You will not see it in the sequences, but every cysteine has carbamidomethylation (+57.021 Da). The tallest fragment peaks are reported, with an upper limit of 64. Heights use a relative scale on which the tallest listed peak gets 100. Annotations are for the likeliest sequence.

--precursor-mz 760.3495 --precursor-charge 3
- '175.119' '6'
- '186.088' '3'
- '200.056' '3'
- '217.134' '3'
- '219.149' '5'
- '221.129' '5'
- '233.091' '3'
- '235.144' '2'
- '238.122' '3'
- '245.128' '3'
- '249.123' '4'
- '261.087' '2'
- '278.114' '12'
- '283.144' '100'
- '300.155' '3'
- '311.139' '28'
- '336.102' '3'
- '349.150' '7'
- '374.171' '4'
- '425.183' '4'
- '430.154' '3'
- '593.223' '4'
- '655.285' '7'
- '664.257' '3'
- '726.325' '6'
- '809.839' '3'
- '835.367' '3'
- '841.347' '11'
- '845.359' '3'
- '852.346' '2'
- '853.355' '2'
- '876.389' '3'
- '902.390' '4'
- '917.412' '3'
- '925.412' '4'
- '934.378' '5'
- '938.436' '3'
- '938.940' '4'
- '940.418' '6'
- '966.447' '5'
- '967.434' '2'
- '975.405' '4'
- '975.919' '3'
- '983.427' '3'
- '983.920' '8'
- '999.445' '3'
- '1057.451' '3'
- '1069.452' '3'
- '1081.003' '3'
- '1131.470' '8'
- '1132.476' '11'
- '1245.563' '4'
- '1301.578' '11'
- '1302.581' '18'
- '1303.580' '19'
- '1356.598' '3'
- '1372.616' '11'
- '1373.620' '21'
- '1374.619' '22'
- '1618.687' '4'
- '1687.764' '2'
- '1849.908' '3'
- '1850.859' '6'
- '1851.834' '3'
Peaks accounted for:
m/z 175.12: y1 +R
m/z 655.29: y5
m/z 726.33: y6 +A
m/z 841.35: y7 +D
m/z 940.42: y8 +V
m/z 1069.45: y9 +E
m/z 300.16: b3 +IGE
m/z 966.45: b9
Suggested sequence: IGELFDSGFPFEVDAGEMYR
Reliability: highly likely, 90%
Not ruled out: none in contention
Calculated mass: 2278.0252 Da | Precursor error: +0.6 ppm | Bonds covered: 8 of 19 | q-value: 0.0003 | Protein's organism: Ectocarpus siliculosus | Observed mass: 2278.027 Da | Stretches of unproven order: I1-E3, L4-F9, P10-F11, G16-Y19

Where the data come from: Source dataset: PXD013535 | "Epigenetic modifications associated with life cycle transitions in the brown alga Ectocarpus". The sample analysed here came from Ectocarpus siliculosus. Sample conditions: strain: Ec32; material: histones from isolated nuclei; extract: acid-extracted histones, SDS-PAGE gel band, protease digest. The protease used was trypsin. Acquisition details: instrument Q Exactive HF-X, fragmentation HCD.